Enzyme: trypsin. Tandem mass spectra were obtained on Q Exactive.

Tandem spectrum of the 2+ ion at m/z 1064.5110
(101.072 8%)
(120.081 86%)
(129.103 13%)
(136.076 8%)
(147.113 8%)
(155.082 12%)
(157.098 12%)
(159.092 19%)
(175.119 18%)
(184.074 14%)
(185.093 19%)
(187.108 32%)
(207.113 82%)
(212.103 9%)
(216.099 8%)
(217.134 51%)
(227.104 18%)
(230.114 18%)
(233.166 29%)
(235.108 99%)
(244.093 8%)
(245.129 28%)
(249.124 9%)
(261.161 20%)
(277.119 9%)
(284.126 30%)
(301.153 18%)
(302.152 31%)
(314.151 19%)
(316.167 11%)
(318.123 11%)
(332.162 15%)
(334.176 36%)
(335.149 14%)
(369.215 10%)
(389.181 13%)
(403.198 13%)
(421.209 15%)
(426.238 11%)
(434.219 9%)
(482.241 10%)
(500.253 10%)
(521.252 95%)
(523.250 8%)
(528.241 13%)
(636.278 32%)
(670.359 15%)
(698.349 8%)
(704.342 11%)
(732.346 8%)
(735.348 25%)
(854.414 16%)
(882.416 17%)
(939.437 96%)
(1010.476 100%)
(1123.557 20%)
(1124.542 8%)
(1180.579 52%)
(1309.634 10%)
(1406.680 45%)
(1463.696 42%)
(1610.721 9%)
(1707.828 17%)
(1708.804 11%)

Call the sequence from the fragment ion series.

Taking the precursor at m/z 1064.5110 with its charge of 2+, we get a neutral mass of 2127.007 Da.

y series, reading in from the C-terminus, initial value water plus a proton (19.018):
y1 175.119: +156.101 = R
y2 335.149: +160.030 = C(+57.02)
y3 434.219: +99.070 = V
y4 521.252: +87.033 = S
y5 636.278: +115.026 = D
y6 735.348: +99.070 = V
y7 882.416: +147.068 = F
y8 939.437: +57.021 = G
y9 1010.476: +71.039 = A
y10 1123.557: +113.081 = L/I
y11 1180.579: +57.022 = G
y12 1309.634: +129.055 = E
y13 1406.680: +97.046 = P
y14 1463.696: +57.016 = G
y16 1707.828: +244.132 = a mass that would fit F + P, or L/I + M
From: last y ion; to: whole peptide (MH+); difference: 420.19 = a stretch that the mass alone does not identify

b ladder, read from the N-terminal end, beginning with a proton (1.007):
b2 235.108: +234.101 = a mass that would fit A + Y, or F + S, or H + P
b3 334.176: +99.068 = V
b4 421.209: +87.033 = S

That gives <234.101>VS<244.132>GPEGLAGFVDSVC(cam)R; these steps do not settle the rest. Any L could be I.

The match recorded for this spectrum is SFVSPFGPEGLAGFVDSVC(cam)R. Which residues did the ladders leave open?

The gap of 234.101 is SF, calculated 234.100.
The gap of 244.132 is PF, calculated 244.121.
Total: 2127.010 Da calculated, 2127.007 Da from the precursor.

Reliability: 99%
Peaks accounted for:
y(9) 1010.476
b(2) 235.108
y(8) 939.437
y(4) 521.252
immonium F 120.081
a(2) 207.113
y(11) 1180.579
internal-PF-CO 217.134
y(13) 1406.680
y(14) 1463.696
b(3) 334.176
y(5) 636.278
internal-VS 187.108
internal-PFG 302.152
internal-GPE 284.126
internal-PF 245.129
y(6) 735.348
y(10) 1123.557
internal-SP 185.093
internal-SPF-H2O 314.151
y(1) 175.119
internal-PE 227.104
y(16) 1707.828
y(7) 882.416
y(16)++ 854.414
internal-SPF 332.162
b(4) 421.209
y(2) 335.149
internal-SPFG 389.181
b(4)-H2O 403.198
internal-SP-CO 157.098
internal-GP 155.082
y(2)-NH3 318.123
b(3)-H2O 316.167
b(7)-H2O 704.342
b(5)-H2O 500.253
y(12) 1309.634
y(3) 434.219
y(14)++ 732.346